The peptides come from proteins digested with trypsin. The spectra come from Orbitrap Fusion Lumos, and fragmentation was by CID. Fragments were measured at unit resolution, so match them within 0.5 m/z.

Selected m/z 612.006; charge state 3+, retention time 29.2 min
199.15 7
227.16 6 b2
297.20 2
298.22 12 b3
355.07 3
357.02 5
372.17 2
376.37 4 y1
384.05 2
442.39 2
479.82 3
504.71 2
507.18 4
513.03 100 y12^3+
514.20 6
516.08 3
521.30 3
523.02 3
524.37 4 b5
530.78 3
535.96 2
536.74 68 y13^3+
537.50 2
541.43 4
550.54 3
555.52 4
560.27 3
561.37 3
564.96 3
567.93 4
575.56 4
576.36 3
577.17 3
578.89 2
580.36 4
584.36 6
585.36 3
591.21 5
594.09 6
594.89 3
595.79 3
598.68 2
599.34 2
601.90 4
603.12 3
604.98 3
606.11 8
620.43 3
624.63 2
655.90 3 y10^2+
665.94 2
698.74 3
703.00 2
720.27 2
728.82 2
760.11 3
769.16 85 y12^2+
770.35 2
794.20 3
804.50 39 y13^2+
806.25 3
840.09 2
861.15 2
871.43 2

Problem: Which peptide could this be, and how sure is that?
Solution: LLAPEAGSHPQQTQK[+229.1629]
ID confidence: high, 99%
Also possible: none close